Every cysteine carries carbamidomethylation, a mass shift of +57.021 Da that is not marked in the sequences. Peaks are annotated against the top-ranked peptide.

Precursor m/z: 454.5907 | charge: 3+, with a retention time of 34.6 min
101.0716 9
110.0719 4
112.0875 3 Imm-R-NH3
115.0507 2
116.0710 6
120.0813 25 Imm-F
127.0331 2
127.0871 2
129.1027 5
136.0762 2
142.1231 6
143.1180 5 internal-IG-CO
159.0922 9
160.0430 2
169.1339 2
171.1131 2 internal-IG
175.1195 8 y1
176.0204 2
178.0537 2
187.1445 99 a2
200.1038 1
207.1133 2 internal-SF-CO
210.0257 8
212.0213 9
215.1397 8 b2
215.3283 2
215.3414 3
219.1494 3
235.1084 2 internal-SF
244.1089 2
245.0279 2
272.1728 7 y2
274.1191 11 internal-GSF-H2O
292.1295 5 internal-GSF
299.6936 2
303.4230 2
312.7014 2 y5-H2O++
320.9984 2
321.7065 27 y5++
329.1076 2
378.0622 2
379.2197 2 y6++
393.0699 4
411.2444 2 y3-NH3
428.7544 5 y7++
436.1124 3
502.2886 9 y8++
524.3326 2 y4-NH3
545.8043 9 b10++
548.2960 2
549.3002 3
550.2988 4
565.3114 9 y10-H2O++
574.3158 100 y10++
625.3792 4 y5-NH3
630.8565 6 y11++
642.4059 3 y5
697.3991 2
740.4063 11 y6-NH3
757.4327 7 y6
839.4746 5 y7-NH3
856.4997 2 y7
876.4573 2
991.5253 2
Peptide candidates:
1) TIGSFVDTIRPR | confident, 99%
Formula: C60H100N18O18 | Cleavages seen: 8 of 11 | Species: Candidatus Nitrospira | Neutral mass: 1360.750 Da | Residues the ladder does not order: G3-S4, T8-R10

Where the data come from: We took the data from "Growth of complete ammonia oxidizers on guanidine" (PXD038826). organism=Candidatus Nitrospira inopinata. Proteolysis: trypsin. Acquisition details: instrument Q Exactive HF, fragmentation HCD.